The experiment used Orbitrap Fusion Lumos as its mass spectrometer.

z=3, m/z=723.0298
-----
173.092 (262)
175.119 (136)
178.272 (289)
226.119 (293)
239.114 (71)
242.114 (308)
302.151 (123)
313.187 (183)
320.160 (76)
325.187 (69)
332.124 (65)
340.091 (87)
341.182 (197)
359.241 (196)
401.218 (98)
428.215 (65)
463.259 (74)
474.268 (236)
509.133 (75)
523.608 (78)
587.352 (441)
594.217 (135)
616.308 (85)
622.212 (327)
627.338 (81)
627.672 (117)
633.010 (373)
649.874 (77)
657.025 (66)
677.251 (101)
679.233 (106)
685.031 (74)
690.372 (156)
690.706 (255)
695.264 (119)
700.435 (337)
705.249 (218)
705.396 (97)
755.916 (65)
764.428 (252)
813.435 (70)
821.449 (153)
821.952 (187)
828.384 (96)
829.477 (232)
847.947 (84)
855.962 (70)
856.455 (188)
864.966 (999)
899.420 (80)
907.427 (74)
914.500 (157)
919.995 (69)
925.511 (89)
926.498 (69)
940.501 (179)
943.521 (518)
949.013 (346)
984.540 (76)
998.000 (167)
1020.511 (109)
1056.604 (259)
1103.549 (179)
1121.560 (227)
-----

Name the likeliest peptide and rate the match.
TAS(ph)VSNTQNKLNELLDAIR
Confidence: 95%

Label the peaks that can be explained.
173.092 → b2
175.119 → y1
242.114 → b3-H3PO4
340.091 → b3
341.182 → b4-H3PO4
359.241 → y3
428.215 → b5-H3PO4
463.259 → y8-H2O++
474.268 → y4
587.352 → y5
649.874 → y11++
690.372 → prec-H3PO4+++
690.706 → prec-H3PO4+++ 13C
700.435 → y6
705.396 → y12-NH3++
755.916 → y13-NH3++
764.428 → y13++
821.449 → y14++
821.952 → y14++ 13C
829.477 → y7
856.455 → y15-NH3++
864.966 → y15++
914.500 → y16++
925.511 → y8-H2O
926.498 → y8-NH3
943.521 → y8
949.013 → y17-H3PO4++
998.000 → y17++
1056.604 → y9

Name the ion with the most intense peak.
The annotation at m/z 864.966 is y15++, which stands for the last 15 residues (SNTQNKLNELLDAIR), charge 2+.